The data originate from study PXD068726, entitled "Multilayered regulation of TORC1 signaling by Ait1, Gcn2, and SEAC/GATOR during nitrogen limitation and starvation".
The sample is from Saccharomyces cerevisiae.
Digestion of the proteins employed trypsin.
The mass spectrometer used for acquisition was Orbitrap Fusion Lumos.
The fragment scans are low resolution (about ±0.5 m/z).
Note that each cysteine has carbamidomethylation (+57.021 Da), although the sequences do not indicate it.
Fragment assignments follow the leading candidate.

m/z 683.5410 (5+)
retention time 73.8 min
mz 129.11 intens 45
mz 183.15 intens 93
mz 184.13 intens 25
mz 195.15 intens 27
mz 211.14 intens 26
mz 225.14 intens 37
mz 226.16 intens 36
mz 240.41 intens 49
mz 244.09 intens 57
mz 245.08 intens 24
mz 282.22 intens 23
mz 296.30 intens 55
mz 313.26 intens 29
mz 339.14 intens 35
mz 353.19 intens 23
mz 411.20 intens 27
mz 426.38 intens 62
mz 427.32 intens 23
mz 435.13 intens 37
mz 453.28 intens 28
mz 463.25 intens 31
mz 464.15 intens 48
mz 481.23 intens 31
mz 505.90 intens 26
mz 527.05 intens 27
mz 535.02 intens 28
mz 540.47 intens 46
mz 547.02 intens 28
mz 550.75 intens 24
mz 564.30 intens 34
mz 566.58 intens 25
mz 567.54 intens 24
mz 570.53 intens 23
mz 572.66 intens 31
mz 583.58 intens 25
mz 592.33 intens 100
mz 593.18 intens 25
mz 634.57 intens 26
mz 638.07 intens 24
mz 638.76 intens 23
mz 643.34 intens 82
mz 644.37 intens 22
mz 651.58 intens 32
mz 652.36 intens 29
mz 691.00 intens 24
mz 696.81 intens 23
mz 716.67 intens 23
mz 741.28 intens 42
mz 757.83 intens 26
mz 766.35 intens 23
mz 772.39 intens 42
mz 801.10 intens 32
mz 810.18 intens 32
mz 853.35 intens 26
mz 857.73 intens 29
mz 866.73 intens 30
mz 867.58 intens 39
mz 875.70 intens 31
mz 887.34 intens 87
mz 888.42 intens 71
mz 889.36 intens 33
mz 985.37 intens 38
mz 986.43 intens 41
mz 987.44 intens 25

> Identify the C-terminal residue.
K = lysine.

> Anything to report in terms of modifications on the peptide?
Yes, it carries phosphorylation on S27.

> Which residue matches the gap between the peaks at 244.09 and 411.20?
The separation is 167.11, consistent with serine (S) with phosphorylation at residue mass 167.00.

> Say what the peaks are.
y1-H2O or b2^2: 129.11
y2: 244.09
y3-H3PO4: 313.26
y3: 411.20
b4: 481.23
y10-H3PO4^2: 550.75
b10^2 or b5-NH3: 592.33
y6-H3PO4: 643.34
y6-H3PO4 iso1: 644.37
b18^3: 696.81
y6: 741.28
y7-H3PO4: 772.39
y7-NH3: 853.35
b15^2: 875.70
y8-H3PO4: 887.34
y8: 985.37
y9-H3PO4: 986.43
y9-H3PO4 iso1: 987.44

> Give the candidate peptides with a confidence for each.
QQSHQPQVLHHQTSLKPIQNVDEGCIS[Phospho]PK, probability 99%

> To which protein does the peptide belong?
Inositol hexakisphosphate kinase 1 (KCS1, Q12494), residues 157 to 185.

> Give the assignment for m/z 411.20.
Ion y3 is the peak at m/z 411.20: the last 3 residues (SPK), charge 1+.

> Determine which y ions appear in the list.
y2, y3, y6 and y8.